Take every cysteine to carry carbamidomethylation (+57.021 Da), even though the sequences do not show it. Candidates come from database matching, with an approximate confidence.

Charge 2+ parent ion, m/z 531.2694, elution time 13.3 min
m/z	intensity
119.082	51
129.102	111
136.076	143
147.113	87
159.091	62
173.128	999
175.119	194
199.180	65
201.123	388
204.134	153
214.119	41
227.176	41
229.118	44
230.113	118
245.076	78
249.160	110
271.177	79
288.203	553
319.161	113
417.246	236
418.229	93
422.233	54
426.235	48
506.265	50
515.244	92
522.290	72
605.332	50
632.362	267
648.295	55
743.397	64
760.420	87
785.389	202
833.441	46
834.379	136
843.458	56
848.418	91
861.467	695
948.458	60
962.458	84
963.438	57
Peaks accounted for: y1 +K = 147.113, y4 +VEM = 506.265, y5 +V = 605.332, y7 +DQ = 848.418, y8 +N = 962.458, b2 +VN = 214.119, y1-H2O = 129.102
Proposed peptide: VNDQVVEMK (90%)
Formula: C44H76N12O16S; Monoisotopic mass: 1060.5223 Da; Mass error: +1.8 ppm; Explained intensity: 9%; Bond coverage: 5 of 8; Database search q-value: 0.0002; Neutral mass: 1060.524 Da; Residues whose order the peaks leave open: D3-Q4, V6-M8

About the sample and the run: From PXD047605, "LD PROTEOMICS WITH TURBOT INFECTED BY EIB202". The sample originates from Scophthalmus maximus. Sample details: material: liver lipid droplets; time: 48 hours post-injection; treatment: PBS injection (control). Protein cleavage by trypsin. For these measurements the instrument was Q Exactive HF and fragmentation was done by HCD.